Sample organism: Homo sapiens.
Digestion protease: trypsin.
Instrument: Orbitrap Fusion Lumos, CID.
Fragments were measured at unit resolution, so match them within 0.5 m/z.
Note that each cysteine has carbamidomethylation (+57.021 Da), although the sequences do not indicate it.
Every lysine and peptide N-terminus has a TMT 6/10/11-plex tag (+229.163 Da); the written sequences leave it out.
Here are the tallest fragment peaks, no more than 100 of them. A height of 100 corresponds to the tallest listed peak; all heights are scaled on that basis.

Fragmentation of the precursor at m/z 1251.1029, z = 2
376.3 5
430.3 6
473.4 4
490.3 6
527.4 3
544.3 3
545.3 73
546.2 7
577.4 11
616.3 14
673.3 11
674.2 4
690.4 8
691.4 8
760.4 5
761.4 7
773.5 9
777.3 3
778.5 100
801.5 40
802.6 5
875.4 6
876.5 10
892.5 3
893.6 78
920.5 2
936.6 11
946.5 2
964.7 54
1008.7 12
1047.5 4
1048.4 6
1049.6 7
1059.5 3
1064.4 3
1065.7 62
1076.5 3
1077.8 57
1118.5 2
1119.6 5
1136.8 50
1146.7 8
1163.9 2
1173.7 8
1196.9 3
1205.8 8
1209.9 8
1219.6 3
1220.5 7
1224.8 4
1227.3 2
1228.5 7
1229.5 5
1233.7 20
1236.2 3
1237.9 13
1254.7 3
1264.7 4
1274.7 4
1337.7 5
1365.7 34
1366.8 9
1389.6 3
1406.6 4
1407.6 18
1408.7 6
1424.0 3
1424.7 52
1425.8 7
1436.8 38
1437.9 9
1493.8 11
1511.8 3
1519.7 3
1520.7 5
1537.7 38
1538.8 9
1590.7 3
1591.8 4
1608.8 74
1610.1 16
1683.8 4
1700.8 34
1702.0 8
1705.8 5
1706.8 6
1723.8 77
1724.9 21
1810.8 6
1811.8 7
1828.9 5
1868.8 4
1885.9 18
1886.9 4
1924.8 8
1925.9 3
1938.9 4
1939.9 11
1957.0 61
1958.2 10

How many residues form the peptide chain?
The peptide is 19 residues long.

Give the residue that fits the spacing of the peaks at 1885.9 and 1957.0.
With a residue mass of 71.0, alanine (A) matches the gap of 71.1.

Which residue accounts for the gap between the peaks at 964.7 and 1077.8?
Between the peaks lies a gap of 113.1, matching leucine or isoleucine (L/I), for which the residue mass is 113.1.

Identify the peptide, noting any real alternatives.
- LSDAGQYLCQAGDDSNSNK (99%)

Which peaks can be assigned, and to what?
376.3 [y1] | 430.3 [b2] | 473.4 [y2-NH3] | 490.3 [y2] | 527.4 [b3-H2O] | 545.3 [b3] | 546.2 [b3 M+1] | 577.4 [y3] | 616.3 [b4] | 673.3 [b5] | 674.2 [b5 M+1] | 761.4 [y5-NH3] | 773.5 [a6] | 778.5 [y5] | 801.5 [b6] | 802.6 [b6 M+1] | 875.4 [y6-H2O] | 876.5 [y6-NH3] | 893.6 [y6] | 936.6 [a7] | 946.5 [b7-H2O] | 964.7 [b7] | 1008.7 [y7] | 1049.6 [a8] | 1059.5 [b8-H2O] | 1065.7 [y8] | 1077.8 [b8] | 1118.5 [y9-H2O] | 1119.6 [y9-NH3] | 1136.8 [y9] | 1219.6 [b9-H2O] | 1220.5 [b9-NH3] | 1237.9 [b9] | 1264.7 [y10] | 1365.7 [b10] | 1366.8 [b10 M+1] | 1406.6 [y11-H2O] | 1407.6 [y11-NH3] | 1408.7 [y11-NH3 M+1] | 1424.7 [y11] | 1425.8 [y11 M+1] | 1436.8 [b11] | 1437.9 [b11 M+1] | 1493.8 [b12] | 1519.7 [y12-H2O] | 1520.7 [y12-NH3] | 1537.7 [y12] | 1538.8 [y12 M+1] | 1590.7 [b13-H2O] | 1591.8 [b13-NH3] | 1608.8 [b13] | 1683.8 [y13-NH3] | 1700.8 [y13] | 1702.0 [y13 M+1] | 1705.8 [b14-H2O] | 1706.8 [b14-NH3] | 1723.8 [b14] | 1724.9 [b14 M+1] | 1828.9 [y14] | 1868.8 [y15-NH3] | 1885.9 [y15] | 1886.9 [y15 M+1] | 1924.8 [b16] | 1925.9 [b16 M+1] | 1938.9 [y16-H2O] | 1939.9 [y16-NH3] | 1957.0 [y16] | 1958.2 [y16 M+1]

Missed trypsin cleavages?
None were missed.

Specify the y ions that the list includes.
y1, y2, y3, y5, y6, y7, y8, y9, y10, y11, y12, y13, y14, y15 and y16.

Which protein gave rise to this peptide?
Polymeric immunoglobulin receptor (PIGR, P01833), residues 212 to 230.